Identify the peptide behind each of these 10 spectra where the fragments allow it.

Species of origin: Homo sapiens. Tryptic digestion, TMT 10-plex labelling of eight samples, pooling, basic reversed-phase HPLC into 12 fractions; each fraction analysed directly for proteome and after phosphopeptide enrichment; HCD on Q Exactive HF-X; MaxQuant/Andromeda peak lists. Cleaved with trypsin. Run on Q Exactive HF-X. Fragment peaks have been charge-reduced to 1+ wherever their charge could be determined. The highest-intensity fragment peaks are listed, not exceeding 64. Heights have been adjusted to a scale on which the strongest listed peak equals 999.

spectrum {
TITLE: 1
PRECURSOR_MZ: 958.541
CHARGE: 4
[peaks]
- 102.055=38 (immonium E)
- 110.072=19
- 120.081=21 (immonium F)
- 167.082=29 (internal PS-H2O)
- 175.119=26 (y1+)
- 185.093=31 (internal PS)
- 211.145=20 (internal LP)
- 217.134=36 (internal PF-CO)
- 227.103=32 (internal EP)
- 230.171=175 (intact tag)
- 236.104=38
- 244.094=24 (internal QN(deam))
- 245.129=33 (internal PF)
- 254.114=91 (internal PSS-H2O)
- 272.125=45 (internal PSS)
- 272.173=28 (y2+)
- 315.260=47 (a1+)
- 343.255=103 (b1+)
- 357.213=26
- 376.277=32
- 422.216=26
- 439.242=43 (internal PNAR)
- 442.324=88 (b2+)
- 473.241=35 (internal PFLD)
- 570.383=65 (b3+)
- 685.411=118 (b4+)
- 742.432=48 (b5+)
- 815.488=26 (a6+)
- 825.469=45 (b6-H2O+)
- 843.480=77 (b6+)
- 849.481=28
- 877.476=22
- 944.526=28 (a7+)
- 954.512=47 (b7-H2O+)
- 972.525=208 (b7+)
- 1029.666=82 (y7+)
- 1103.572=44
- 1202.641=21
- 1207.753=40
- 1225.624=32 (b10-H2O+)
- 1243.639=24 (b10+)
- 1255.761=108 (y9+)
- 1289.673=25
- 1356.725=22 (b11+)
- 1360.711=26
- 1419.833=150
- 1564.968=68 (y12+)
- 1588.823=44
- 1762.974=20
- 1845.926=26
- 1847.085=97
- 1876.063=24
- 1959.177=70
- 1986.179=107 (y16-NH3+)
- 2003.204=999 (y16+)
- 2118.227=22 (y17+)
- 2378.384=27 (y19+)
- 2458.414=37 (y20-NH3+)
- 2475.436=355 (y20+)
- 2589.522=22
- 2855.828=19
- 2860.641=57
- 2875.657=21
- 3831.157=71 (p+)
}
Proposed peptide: (tmt)-LVQN(deam)GTEPSSLPFLDPNARPLVPEVSIK(tmt)TPR 0.99
Protein: Multifunctional protein CAD (CAD, P27708); Residues: 138-168; Observed mass: 3830.135 Da

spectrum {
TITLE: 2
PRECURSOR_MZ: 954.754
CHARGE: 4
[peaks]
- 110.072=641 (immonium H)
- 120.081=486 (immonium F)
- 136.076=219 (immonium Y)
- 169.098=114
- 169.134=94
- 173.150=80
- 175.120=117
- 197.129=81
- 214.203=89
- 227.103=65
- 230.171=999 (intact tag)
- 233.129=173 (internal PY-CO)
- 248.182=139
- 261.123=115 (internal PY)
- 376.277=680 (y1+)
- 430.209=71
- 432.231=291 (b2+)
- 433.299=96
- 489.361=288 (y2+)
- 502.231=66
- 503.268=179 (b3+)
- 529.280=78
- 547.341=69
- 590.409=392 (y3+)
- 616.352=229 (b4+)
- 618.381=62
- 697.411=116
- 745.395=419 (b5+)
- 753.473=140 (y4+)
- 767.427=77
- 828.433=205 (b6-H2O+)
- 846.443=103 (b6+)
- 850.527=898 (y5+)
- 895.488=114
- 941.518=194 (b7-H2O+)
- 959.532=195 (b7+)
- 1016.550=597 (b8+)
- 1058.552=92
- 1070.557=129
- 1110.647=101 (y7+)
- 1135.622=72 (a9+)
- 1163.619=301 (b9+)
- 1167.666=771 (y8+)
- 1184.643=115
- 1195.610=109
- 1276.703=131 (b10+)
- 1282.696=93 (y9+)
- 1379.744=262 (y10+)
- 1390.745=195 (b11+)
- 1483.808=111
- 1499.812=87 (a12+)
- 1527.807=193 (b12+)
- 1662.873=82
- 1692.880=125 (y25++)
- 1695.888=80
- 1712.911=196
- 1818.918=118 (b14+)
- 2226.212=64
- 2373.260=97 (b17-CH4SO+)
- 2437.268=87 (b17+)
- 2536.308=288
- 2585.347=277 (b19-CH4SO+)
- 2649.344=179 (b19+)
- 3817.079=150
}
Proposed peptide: (tmt)-SDALETLGFLNHYQM(ox)K(tmt)NPN(deam)GPYPYTLK(tmt) 0.98
Protein: Heterogeneous nuclear ribonucleoprotein L (HNRNPL, P14866); Residues: 553-579; Observed mass: 3814.987 Da

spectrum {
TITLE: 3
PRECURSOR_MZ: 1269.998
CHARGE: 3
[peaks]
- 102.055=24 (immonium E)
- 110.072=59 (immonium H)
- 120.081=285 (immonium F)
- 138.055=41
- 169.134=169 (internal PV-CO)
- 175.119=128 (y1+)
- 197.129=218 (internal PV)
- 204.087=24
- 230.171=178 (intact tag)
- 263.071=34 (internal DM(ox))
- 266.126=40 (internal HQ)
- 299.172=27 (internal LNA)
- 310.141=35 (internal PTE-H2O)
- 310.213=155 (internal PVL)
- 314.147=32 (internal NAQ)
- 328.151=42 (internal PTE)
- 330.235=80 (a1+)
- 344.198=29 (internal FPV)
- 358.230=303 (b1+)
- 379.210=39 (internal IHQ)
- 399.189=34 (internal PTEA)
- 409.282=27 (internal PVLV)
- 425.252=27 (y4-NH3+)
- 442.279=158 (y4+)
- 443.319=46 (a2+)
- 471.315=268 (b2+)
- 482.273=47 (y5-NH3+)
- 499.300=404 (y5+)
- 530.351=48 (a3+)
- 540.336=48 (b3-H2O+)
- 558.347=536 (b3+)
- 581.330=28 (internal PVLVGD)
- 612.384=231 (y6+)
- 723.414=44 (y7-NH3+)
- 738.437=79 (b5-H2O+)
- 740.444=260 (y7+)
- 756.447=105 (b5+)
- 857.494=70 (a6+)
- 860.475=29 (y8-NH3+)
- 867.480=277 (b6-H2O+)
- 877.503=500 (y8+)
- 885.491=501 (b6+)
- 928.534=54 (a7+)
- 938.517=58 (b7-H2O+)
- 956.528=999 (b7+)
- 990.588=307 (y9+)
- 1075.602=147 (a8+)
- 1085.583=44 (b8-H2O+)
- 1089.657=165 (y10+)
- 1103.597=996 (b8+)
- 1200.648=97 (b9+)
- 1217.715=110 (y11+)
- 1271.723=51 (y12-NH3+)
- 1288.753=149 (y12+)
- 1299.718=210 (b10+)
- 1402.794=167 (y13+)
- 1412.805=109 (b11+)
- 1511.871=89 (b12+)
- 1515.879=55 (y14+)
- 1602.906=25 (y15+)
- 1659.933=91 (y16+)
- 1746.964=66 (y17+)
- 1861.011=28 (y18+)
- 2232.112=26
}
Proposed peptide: (tmt)-QLSPTEAFPVLVGDM(ox)DNSGSLNAQVIHQLGPGLR selected as M+2 0.99
Protein: Mitochondrial import receptor subunit TOM40 homolog (TOMM40, O96008); Residues: 140-173; Observed mass: 3806.972 Da (M+2 peak)

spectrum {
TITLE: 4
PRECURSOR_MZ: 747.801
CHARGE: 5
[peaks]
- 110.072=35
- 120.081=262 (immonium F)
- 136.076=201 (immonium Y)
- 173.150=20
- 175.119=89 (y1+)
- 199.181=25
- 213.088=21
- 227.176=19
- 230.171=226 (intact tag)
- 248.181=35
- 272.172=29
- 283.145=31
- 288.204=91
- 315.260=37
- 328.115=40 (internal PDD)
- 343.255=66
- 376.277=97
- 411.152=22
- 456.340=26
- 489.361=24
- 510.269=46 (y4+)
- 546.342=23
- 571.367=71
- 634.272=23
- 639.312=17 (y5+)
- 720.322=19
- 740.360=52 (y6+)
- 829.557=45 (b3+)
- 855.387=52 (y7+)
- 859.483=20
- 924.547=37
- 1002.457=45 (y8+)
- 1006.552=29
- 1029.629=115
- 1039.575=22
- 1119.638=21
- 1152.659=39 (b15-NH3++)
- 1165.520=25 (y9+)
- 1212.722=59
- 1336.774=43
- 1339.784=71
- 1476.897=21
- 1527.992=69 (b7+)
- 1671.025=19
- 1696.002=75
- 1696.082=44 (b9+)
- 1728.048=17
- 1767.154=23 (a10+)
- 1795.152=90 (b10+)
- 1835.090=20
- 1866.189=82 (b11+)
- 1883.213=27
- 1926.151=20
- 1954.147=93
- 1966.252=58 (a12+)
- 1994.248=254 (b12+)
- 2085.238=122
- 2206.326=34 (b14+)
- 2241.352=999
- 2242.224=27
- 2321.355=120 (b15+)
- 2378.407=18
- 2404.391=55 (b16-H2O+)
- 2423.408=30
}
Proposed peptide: (tmt)-EIK(tmt)PPFK(tmt)PAVAQPDDTFYFDTEFTSR selected as M+1 0.99
Protein: Ribosomal protein S6 kinase alpha-1 (RPS6KA1, Q15418); Residues: 333-358; Observed mass: 3733.969 Da (M+1 peak)

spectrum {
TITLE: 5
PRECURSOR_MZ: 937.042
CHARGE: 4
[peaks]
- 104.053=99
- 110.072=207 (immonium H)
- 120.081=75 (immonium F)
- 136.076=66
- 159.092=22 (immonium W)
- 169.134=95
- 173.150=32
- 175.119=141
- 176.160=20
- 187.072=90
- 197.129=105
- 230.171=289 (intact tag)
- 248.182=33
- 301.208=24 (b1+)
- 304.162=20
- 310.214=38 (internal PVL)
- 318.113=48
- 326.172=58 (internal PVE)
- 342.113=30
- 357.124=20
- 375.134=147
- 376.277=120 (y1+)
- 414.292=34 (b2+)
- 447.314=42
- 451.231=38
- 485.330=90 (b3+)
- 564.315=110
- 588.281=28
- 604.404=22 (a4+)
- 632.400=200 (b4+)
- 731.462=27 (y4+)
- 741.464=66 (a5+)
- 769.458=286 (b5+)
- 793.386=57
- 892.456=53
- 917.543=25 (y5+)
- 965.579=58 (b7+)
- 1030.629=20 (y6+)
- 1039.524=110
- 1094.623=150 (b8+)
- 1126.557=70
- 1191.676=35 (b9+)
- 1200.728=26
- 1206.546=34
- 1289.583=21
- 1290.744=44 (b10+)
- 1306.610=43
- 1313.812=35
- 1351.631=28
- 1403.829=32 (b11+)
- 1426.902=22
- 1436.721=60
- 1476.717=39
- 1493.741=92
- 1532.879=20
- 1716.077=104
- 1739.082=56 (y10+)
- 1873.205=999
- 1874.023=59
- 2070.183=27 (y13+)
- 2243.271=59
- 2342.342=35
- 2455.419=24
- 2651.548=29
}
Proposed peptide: (tmt)-ALAFHPVEPVLVTASEDHTLK(tmt)LWNLQK(tmt) selected as M+1 0.99
Protein: Striatin-3 (STRN3, Q13033); Residues: 485-511; Observed mass: 3744.139 Da (M+1 peak)

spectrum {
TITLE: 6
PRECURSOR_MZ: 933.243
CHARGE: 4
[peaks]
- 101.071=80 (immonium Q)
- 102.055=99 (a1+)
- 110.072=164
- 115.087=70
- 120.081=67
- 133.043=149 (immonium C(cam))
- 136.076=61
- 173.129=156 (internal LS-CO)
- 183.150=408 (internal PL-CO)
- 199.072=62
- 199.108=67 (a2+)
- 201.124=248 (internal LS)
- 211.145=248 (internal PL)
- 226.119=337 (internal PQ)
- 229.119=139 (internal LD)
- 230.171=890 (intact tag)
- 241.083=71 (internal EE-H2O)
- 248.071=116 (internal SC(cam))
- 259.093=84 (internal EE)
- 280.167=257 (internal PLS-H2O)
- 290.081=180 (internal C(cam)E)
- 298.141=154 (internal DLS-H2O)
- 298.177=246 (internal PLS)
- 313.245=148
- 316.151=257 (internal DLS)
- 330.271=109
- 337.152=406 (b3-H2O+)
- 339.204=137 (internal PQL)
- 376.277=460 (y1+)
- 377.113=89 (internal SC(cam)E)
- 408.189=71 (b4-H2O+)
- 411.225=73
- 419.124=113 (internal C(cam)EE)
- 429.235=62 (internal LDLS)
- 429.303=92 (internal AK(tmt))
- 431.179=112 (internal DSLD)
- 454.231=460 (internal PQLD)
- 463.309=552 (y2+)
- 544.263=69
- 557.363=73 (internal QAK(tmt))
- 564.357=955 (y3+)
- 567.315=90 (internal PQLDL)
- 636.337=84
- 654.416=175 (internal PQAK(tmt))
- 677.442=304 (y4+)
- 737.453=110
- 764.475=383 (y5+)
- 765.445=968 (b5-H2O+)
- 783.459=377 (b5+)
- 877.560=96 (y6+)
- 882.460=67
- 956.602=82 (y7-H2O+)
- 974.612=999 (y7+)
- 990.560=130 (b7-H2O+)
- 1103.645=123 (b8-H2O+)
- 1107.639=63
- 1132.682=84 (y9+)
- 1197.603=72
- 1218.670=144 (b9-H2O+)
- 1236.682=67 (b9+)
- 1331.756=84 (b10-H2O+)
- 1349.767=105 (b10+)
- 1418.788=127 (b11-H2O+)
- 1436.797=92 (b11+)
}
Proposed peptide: EPQAK(tmt)PQLDLSIDSLDLSC(cam)EEGTPLSITSK(tmt) 0.90
Protein: Nuclear mitotic apparatus protein 1 (NUMA1, Q14980); Residues: 1711-1740; Observed mass: 3728.943 Da

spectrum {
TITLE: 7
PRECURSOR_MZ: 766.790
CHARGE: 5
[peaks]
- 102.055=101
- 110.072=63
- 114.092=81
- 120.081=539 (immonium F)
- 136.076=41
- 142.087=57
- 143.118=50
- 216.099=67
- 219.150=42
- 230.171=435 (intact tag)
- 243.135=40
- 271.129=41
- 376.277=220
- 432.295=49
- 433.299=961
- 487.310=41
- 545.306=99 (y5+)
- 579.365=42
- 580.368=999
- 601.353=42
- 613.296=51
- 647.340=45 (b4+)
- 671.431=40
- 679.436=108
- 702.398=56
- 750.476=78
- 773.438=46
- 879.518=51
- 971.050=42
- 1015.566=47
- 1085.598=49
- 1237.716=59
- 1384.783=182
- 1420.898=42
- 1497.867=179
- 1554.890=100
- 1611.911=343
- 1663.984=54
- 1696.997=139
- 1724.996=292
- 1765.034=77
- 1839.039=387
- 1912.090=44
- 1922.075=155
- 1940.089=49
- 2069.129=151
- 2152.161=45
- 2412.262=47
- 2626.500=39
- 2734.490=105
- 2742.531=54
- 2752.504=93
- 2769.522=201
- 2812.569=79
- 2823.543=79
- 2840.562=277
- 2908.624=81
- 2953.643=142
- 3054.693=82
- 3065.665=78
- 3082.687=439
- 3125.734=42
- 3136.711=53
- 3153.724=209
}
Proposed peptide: (tmt)-LGC(cam)SPAN(deam)GNSTVPSLPDNNALFVTAAQTSGLPSSVR 0.35 or (tmt)-QPRIC(cam)SETRSLSEHFSGM(ox)DAFESQIVESK(tmt) 0.10 or (tmt)-LGC(cam)SPANGN(deam)STVPSLPDNNALFVTAAQTSGLPSSVR 0.05 or (tmt)-LGC(cam)SPANGNSTVPSLPDNN(deam)ALFVTAAQTSGLPSSVR 0.05
Observed mass: 3828.914 Da

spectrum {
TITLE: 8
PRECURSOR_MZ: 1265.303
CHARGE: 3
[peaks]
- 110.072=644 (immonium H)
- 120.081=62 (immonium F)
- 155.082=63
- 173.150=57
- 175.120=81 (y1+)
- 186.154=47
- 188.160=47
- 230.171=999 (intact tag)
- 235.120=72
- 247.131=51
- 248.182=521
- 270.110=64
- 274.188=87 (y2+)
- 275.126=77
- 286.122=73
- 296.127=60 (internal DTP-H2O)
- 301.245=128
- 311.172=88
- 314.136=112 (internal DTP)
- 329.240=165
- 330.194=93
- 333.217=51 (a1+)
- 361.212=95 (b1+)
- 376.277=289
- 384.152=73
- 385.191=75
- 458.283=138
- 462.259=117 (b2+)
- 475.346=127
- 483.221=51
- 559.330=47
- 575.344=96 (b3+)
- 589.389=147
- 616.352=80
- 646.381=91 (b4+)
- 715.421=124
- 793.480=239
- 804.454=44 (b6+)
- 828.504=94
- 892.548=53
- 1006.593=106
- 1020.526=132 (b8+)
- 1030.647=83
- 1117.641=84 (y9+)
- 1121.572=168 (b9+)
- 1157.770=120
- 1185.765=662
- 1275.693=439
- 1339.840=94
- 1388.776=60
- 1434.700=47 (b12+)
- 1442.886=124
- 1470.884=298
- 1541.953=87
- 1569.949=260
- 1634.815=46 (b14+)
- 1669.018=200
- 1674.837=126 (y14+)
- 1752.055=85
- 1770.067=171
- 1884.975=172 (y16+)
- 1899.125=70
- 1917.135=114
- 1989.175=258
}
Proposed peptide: (tmt)-MTIAGTTDTPTDVTHHPIPSEEDINFILNEVR selected as M+1 0.90
Protein: Glycerol-3-phosphate dehydrogenase, mitochondrial (GPD2, P43304); Residues: 349-380; Observed mass: 3792.887 Da (M+1 peak)

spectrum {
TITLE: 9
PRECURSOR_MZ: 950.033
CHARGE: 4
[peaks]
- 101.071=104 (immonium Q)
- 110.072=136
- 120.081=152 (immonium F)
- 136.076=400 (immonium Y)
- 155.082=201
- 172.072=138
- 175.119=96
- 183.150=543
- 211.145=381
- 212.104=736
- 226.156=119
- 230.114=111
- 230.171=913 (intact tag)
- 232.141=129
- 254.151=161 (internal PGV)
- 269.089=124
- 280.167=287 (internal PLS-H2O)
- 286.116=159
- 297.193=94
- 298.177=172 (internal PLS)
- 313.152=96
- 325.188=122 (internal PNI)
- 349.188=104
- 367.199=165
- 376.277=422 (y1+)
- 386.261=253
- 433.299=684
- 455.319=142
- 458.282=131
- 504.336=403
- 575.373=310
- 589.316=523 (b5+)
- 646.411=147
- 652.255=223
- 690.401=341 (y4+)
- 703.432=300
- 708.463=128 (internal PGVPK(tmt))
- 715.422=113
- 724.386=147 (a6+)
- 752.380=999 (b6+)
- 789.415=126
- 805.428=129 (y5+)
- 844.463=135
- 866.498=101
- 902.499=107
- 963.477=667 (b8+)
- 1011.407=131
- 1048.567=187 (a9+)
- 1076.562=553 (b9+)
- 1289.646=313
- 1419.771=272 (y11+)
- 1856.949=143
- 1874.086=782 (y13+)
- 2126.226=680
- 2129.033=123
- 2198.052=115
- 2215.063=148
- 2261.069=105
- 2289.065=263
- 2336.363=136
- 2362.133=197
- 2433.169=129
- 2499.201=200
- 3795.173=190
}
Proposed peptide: (tmt)-SSGGAYPNIPLSSPLPGVPK(tmt)PVFATVDGQEK(tmt) 0.90
Protein: Mitochondrial-processing peptidase subunit alpha (PMPCA, Q10713); Residues: 34-64; Observed mass: 3796.103 Da

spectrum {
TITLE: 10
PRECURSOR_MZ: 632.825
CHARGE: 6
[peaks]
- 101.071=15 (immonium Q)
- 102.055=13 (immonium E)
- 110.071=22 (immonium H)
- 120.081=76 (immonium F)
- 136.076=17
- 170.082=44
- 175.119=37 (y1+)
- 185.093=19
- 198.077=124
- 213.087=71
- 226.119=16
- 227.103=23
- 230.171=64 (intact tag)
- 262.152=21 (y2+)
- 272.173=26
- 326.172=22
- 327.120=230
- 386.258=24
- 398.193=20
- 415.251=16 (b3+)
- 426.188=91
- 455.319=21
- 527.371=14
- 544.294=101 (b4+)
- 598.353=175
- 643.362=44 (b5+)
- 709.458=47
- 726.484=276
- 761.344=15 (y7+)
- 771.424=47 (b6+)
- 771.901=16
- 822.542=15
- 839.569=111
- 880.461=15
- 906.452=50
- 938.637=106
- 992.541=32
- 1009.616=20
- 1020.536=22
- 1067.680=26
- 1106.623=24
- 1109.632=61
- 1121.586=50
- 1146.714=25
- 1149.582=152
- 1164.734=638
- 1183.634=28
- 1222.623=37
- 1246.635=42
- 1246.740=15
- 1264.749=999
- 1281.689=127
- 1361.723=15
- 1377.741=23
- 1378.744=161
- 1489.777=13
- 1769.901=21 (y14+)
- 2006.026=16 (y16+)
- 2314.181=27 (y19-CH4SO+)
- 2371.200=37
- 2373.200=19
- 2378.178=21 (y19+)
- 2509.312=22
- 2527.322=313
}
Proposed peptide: (tmt)-GGAEVQIFAPDVPQM(ox)HVIDHTK(tmt)GQPSEGESR selected as M+1 0.80
Observed mass: 3790.906 Da (M+1 peak)